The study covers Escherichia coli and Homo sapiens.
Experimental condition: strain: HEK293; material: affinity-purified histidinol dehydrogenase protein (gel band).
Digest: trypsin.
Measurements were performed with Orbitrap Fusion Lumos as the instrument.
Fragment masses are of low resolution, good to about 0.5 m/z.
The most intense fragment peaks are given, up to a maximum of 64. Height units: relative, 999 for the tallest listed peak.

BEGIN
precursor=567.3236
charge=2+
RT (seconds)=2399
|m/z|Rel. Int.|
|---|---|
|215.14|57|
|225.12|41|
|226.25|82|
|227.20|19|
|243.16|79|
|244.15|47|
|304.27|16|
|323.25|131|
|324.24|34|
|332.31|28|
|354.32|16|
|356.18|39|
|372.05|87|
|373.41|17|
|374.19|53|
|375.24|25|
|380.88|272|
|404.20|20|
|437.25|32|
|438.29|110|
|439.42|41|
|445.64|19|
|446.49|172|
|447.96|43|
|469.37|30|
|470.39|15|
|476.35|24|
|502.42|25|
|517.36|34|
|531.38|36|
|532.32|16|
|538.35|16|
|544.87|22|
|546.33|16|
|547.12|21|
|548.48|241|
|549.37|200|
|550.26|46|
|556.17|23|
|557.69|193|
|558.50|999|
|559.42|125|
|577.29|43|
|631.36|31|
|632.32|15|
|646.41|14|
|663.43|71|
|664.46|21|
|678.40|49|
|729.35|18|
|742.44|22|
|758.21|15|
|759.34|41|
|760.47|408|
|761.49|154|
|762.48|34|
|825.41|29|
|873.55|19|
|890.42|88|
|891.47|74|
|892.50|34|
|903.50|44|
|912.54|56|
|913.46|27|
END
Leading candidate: EIMPPPPKPK (prob. 0.99)
Mods: none; Chemical formula: C53H88N12O13S; Calculated mass: 1132.6315 Da; Mass error: +1.1 ppm; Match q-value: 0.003; Taxon: Homo sapiens; Precursor neutral mass: 1132.633 Da; Cleavage: one end was not made by the enzyme
Peak labels: 558.50 (precursor-H2O^2), 760.47 (y7), 380.88 (y7^2), 446.49 (y8^2), 761.49 (y7 13C), 890.42 (b8), 243.16 (b2), 663.43 (y6), 215.14 (a2), 374.19 (b3), 244.15 (y2), 225.12 (b2-H2O), 356.18 (b3-H2O), 469.37 (y4), 332.31 (y6^2), 742.44 (y7-H2O), 664.46 (y6 13C)